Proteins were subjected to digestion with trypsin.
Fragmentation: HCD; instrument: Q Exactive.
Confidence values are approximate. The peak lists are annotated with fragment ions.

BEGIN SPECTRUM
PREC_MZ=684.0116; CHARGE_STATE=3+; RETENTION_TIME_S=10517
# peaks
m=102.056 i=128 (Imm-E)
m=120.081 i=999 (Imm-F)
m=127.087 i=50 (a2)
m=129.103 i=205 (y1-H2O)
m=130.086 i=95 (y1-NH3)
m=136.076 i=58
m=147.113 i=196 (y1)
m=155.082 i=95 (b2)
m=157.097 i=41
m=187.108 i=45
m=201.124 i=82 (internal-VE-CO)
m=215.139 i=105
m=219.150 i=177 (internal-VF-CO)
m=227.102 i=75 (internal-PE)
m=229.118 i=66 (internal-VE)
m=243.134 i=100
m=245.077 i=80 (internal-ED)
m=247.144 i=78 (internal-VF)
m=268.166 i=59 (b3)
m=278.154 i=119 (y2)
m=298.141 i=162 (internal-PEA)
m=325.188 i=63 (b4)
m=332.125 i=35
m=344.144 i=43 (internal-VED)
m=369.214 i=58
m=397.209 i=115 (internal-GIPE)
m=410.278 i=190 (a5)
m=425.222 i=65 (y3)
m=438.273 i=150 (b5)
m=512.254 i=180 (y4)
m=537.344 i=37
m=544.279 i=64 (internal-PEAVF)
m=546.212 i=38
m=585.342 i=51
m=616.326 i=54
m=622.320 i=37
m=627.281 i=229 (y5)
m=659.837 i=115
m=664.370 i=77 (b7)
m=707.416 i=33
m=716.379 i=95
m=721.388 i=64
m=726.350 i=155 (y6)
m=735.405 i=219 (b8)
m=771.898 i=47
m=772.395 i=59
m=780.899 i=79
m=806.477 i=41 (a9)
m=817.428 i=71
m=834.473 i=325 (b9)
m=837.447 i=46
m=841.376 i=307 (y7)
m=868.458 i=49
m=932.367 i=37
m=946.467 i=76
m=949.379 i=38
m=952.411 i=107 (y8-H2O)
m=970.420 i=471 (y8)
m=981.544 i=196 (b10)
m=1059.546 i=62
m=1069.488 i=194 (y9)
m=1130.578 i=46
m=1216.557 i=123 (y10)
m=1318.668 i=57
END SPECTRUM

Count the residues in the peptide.
The peptide is 19 residues long.

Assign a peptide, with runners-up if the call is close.
GPLGIPEAVFVEDVDSFMK
Match confidence: 0.99

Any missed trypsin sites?
The peptide contains none.

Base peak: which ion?
You are looking at Imm-F at m/z 120.081, which corresponds to the immonium ion of phenylalanine.